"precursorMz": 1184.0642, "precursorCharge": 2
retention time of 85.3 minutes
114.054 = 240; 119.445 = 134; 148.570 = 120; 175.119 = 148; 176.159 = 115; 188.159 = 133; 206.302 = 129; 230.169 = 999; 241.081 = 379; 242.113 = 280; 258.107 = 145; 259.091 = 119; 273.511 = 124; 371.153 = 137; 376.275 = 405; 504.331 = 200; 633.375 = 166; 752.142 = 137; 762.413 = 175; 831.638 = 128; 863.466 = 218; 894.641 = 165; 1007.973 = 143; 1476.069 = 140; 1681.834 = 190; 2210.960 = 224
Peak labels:
- b1, 114.054
- tag ion, 230.169
- b2, 242.113
- b3, 371.153
- y1, 376.275
- y2, 504.331
- y3, 633.375
- y4, 762.413
- y5, 863.466
Plausible peptides:
#1 (ac)-AQEEEDVRDYNLTEEQK(tmt), confident, 99%
Mods: acetylation on the N-terminus and a TMT 6/10/11-plex tag on K17
Mass error: +2.6 ppm
Share of listed intensity explained: 51%
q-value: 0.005
Source protein: Protein archease (ZBTB8OS, Q8IWT0)
Species: Homo sapiens

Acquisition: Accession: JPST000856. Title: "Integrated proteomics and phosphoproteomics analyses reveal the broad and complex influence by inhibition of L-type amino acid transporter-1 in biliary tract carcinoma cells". Sampled organism(s): Homo sapiens. Recorded for this sample: strain: KKU-100; material: biliary tract cancer cells; extract: whole proteome. Protease for the digest: trypsin. The spectra were recorded on Q Exactive.